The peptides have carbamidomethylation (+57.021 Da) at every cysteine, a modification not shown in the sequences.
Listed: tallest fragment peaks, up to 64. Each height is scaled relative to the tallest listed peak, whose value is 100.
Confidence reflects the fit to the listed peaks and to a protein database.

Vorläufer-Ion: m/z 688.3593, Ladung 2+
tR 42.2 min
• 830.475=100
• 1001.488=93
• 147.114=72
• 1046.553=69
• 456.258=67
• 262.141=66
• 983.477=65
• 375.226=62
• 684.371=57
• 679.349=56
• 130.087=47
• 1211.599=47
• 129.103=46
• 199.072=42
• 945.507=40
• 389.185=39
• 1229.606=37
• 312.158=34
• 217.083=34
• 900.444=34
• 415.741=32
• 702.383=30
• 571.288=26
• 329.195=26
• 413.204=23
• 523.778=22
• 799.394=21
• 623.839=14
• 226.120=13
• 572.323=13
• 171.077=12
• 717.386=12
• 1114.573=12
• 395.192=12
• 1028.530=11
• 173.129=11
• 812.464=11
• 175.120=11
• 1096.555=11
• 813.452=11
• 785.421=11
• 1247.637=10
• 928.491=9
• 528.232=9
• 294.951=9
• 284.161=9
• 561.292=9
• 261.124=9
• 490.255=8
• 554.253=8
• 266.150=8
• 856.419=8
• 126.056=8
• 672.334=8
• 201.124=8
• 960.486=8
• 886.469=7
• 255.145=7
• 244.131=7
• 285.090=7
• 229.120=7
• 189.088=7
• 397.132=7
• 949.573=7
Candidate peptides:
#1 ESITDIRADIDK, 99%
Molecular formula: C57H98N16O23 | Mass error: +3.6 ppm | Intensity explained: 75% | Bond coverage: 11 of 11 | Protein: Lysosome-associated membrane glycoprotein 1 (LAMP1, P11279) | Location: 140-151 | Species: Homo sapiens | Neutral mass: 1374.704 Da | Residues whose order the peaks leave open: none
Labelled peaks:
• 830.475=100 y7
• 1001.488=93 b9
• 147.114=72 y1
• 1046.553=69 y9
• 456.258=67 internal-DIRA
• 262.141=66 y2
• 983.477=65 b9-H2O
• 375.226=62 y3
• 684.371=57 ?
• 679.349=56 p-H2O++
• 130.087=47 y1-NH3
• 1211.599=47 b11-H2O
• 129.103=46 y1-H2O
• 199.072=42 b2-H2O
• 945.507=40 y8
• 389.185=39 ?
• 1229.606=37 b11
• 312.158=34 b3-H2O
• 217.083=34 b2
• 900.444=34 ?
• 415.741=32 y7++
• 702.383=30 ?
• 571.288=26 ?
• 329.195=26 ?
• 413.204=23 b4-H2O
• 523.778=22 y9++
• 799.394=21 ?
• 623.839=14 y11++
• 226.120=13 ?
• 572.323=13 ?
• 171.077=12 ?
• 717.386=12 y6
• 1114.573=12 b10
• 395.192=12 ?
• 1028.530=11 y9-H2O
• 173.129=11 internal-SI-CO
• 812.464=11 y7-H2O
• 175.120=11 ?
• 1096.555=11 b10-H2O
• 813.452=11 y7-NH3
• 785.421=11 ?
• 1247.637=10 ?
• 928.491=9 y8-NH3
• 528.232=9 b5-H2O
• 294.951=9 ?
• 284.161=9 ?
• 561.292=9 y5
• 261.124=9 ?
• 490.255=8 y4
• 554.253=8 ?
• 266.150=8 ?
• 856.419=8 ?
• 126.056=8 ?
• 672.334=8 ?
• 201.124=8 internal-SI
• 960.486=8 ?
• 886.469=7 b8
• 255.145=7 ?
• 244.131=7 y2-H2O
• 285.090=7 ?
• 229.120=7 internal-DI
• 189.088=7 a2
• 397.132=7 ?
• 949.573=7 ?

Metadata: Taxon: Homo sapiens. Fragmentation method: HCD.